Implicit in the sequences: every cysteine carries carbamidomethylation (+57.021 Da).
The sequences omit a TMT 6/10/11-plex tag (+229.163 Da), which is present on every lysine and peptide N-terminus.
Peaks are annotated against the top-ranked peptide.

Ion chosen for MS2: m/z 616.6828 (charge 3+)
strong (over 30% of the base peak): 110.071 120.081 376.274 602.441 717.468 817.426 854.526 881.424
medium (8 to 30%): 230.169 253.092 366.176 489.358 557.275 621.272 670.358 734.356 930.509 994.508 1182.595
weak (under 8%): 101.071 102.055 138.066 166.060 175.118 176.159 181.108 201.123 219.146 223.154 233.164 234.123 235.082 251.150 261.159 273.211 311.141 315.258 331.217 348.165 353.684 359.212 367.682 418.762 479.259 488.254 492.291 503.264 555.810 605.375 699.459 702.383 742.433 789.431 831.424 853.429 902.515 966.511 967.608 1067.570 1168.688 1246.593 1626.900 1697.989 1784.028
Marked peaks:
376.274: y(1) +K
489.358: y(2) +L
602.441: y(3) +L
717.468: y(4) +D
854.526: y(5) +H
967.608: y(6) +I
359.212: b(1) +E
621.272: b(3) +M[Oxidation]D
734.356: b(4) +L
881.424: b(5) +F
994.508: b(6) +I
1246.593: b(8) +HD
699.459: y(4)-H2O
418.762: y(5)-H2O 2+
605.375: y(8)-H2O 2+
557.275: b(3)-CH4SO
670.358: b(4)-CH4SO
817.426: b(5)-CH4SO
930.509: b(6)-CH4SO
1067.570: b(7)-CH4SO
1182.595: b(8)-CH4SO
331.217: a(1)
853.429: a(5)
966.511: a(6)
223.154: internal IH-CO
233.164: internal LF-CO
251.150: internal IH
253.092: internal HD
261.159: internal LF
366.176: internal IHD
479.259: internal IHDL
102.055: immonium E
110.071: immonium H
120.081: immonium F
230.169: whole tag
Best hit: EM[Oxidation]DLFIHDLLK, almost certain, 99%
PTMs: oxidation on M2; Chemical formula: C79[13C]8H140N16[15N]2O23S; Error: -0.2 ppm; Protein: EF-hand domain-containing protein (NEMVEDRAFT_v1g240187, A7RRJ7); Position in protein: 32-42; Taxon: Nematostella vectensis; Observed mass: 1847.027 Da; Residues the ladder does not order: M2-D3

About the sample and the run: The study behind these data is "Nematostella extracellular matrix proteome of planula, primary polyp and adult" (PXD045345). Sample from Nematostella vectensis. The sample: material: decellularized mesoglea (extracellular matrix). Enzyme used for proteolysis: trypsin. Mass spectrometer: Q Exactive.